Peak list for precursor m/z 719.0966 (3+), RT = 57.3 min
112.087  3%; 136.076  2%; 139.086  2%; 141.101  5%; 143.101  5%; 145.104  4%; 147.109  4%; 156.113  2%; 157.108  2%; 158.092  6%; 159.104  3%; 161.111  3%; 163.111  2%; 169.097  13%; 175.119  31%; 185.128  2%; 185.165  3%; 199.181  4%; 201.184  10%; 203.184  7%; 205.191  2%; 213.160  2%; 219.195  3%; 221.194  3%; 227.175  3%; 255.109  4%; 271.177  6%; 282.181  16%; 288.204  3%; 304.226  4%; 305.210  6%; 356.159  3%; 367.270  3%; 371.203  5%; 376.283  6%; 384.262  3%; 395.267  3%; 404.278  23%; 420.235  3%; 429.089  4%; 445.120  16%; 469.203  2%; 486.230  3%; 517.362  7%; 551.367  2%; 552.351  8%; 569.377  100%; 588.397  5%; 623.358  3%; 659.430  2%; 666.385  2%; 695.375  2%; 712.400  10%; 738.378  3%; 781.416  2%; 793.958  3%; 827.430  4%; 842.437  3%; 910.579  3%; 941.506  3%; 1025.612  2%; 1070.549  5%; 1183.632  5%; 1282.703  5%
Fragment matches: y1 +R at 175.119, y2 +L at 288.204, y5 +PAL at 569.377, y8 +ILD at 910.579, y9 +D at 1025.612, b1 +[iTRAQ8plex]-V at 404.278, b2 +I at 517.362, b3 +A at 588.397, b4 +A at 659.430, b9 2+ at 623.358, b12 2+ +ILD at 793.958, y1-H2O at 157.108, y1-NH3 at 158.092, y2-NH3 at 271.177, y3-NH3 at 384.262, y5-NH3 at 552.351, y6-H2O at 666.385, a1 at 376.283, int(PA-CO) at 141.101, int(PA) at 169.097, int(IA) at 185.128, int(IL-CO) at 199.181, int(IL) at 227.175, int(PAL) at 282.181, int(N[Deamidated]RV) at 371.203, int(PALL) at 395.267, int(N[Deamidated]RVD) at 486.230, R-NH3 immonium at 112.087, intact tag at 305.210
Proposed sequence: [iTRAQ8plex]-VIAATN[Deamidated]RVDILDPALLR
Conf.: highly likely, 90%
Modified residues: an iTRAQ 8-plex tag on the N-terminus and deamidation on N6
Formula: C89[13C]7H167N26[15N]O28
Theoretical neutral mass: 2154.2679 Da
Error: +0.0 ppm
Intensity explained: 66%
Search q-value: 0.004
Observed mass: 2154.268 Da
Residues whose order the peaks leave open: T5-V8, I10-D12, P13-L15

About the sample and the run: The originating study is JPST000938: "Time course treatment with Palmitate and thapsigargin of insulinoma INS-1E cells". The origin of the sample is Rattus rattus. Recorded for this sample: material: INS-1E insulinoma cells; strain: INS-1E. The digestion used trypsin. The spectra come from LTQ Orbitrap Velos, and fragmentation was by HCD.